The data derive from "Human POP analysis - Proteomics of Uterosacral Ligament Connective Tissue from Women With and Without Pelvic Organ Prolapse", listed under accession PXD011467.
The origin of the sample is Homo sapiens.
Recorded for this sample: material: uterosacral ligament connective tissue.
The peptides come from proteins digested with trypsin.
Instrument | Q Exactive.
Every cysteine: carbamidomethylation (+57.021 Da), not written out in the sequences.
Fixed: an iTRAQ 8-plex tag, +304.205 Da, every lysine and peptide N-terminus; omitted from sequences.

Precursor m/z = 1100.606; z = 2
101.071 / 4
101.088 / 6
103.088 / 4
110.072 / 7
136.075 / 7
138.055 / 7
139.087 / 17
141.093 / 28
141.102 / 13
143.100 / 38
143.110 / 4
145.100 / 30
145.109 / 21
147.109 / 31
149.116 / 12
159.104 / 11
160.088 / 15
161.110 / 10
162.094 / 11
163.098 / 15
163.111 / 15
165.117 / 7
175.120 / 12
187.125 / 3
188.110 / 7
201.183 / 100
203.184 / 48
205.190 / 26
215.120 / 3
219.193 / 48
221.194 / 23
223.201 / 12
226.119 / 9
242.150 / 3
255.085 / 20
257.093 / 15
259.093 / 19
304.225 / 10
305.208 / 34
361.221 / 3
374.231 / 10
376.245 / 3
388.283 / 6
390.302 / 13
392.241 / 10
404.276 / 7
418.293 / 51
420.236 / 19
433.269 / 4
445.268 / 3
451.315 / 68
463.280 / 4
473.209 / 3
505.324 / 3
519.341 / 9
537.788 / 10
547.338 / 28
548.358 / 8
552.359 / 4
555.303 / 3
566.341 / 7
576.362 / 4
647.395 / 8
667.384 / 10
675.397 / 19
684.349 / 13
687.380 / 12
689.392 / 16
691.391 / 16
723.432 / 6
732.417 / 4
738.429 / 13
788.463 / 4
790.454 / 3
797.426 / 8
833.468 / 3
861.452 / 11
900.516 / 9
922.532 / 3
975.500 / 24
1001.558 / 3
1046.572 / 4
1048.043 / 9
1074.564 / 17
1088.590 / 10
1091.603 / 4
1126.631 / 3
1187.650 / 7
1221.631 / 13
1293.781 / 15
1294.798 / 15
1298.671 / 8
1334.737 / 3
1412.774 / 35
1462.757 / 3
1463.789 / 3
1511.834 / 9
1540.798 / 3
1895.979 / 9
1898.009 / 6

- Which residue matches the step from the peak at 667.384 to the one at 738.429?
  Difference 71.045, in line with alanine (A) (residue mass 71.037).

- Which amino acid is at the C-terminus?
  Lysine, symbol K.

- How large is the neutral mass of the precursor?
  Result 2199.197 Da; calc: (m/z − 1.00728) × 2.

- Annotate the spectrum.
  imm(Q) = 101.071; cleaved tag = 305.208; a_1 = 390.302; b_1 = 418.293; y_1 = 451.315; a_2 = 519.341; b_2 = 547.338; y_7-17^2+ = 555.303; y_2 = 566.341; a_3 = 647.395; y_3 = 667.384; b_3 = 675.397; b_4 = 732.417; y_4 = 738.429; b_5 = 861.452; b_6 = 975.500; a_7 = 1046.572; b_7 = 1074.564; p-18^2+ = 1091.603; y_7 = 1126.631; b_8 = 1221.631; b_9 = 1334.737; b_10 = 1462.757

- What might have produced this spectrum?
  - LEQGENVFLQATDK (confidence 99%)

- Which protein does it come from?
  Complement C1q subcomponent subunit B (C1QB, P02746), residues 216 to 229.

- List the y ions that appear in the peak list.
  y1, y2, y3, y4 and y7.